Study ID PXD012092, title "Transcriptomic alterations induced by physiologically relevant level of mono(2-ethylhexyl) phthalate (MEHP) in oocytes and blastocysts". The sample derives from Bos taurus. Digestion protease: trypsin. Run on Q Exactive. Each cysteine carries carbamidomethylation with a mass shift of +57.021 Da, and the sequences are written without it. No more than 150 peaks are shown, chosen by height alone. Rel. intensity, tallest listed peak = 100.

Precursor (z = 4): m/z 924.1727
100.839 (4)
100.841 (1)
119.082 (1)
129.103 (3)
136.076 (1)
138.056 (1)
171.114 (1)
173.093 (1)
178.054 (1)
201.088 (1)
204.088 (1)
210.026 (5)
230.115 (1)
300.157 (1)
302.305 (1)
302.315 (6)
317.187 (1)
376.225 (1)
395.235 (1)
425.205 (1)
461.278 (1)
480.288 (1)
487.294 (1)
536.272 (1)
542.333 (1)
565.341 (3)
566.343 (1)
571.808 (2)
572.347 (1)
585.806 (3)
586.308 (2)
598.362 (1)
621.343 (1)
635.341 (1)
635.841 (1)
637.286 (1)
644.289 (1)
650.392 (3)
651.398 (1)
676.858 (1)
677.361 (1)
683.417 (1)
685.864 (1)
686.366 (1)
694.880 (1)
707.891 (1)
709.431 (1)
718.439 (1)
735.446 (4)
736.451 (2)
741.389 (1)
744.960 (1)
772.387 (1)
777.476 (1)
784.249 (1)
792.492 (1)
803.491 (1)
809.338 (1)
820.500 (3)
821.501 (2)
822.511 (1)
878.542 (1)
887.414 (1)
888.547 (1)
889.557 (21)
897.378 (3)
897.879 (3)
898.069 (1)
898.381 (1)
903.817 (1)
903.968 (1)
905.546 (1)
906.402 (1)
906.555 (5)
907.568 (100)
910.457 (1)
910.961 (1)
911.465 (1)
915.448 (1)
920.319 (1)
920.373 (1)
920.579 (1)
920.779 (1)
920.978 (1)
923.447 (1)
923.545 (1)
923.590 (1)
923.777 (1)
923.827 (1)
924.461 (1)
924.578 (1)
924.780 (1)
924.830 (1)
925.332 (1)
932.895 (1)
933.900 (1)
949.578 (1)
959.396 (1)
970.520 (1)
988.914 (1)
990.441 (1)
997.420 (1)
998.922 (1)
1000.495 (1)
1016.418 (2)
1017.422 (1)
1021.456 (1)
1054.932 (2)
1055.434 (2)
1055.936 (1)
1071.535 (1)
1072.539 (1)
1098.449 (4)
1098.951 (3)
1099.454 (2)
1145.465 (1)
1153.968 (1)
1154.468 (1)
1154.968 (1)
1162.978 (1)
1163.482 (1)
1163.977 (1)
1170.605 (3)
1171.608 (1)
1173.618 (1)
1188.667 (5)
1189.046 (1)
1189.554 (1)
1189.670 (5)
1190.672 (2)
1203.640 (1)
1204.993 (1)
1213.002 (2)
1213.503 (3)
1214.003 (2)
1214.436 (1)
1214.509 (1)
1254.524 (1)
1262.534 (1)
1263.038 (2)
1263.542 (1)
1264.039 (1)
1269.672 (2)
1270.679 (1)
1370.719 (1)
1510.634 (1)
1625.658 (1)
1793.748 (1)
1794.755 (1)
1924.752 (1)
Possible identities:
1) AEKGEEKDLAVVTQSDEAPADEDHLGPNCYYDK	90%
Chemical formula: C156H237N41O61S; Precursor mass error: +5.2 ppm; Explained intensity: 24%; Cleavages seen: 19 of 32; Organism: Bos taurus
Assignments: 129.103 is y1-H2O | 136.076 is imm. Y | 173.093 is a2 | 201.088 is b2 | 425.205 is y3 | 536.272 is b10++ | 585.806 is b11++ | 586.308 is b11++ iso1 | 635.341 is b12++ | 635.841 is b12++ iso1 | 644.289 is b6 | 676.858 is b13-H2O++ | 677.361 is b13-H2O++ iso1 | 685.864 is b13++ | 686.366 is b13++ iso1 | 772.387 is b7 | 887.414 is b8 | 897.378 is y15++ | 897.879 is y15++ iso1 | 898.381 is y15++ iso2 | 915.448 is b17++ | 932.895 is y16++ | 959.396 is y7 | 988.914 is y17-NH3++ | 997.420 is y17++ | 1000.495 is b9 | 1016.418 is y8 | 1017.422 is y8 iso1 | 1054.932 is y18++ | 1055.434 is y18++ iso1 | 1055.936 is y18++ iso2 | 1071.535 is b10 | 1072.539 is b10 iso1 | 1098.449 is y19++ | 1098.951 is y19++ iso1 | 1099.454 is y19++ iso2 | 1153.968 is y20-NH3++ | 1154.468 is y20-NH3++ iso1 | 1154.968 is y20-NH3++ iso2 | 1170.605 is b11 | 1171.608 is b11 iso1 | 1213.002 is y21++ | 1213.503 is y21++ iso1 | 1214.003 is y21++ iso2 | 1214.509 is y21++ iso3 | 1262.534 is y22++ | 1263.038 is y22++ iso1 | 1263.542 is y22++ iso2 | 1264.039 is y22++ iso3 | 1269.672 is b12 | 1270.679 is b12 iso1 | 1370.719 is b13 | 1510.634 is y12 | 1625.658 is y13 | 1793.748 is y15 | 1794.755 is y15 iso1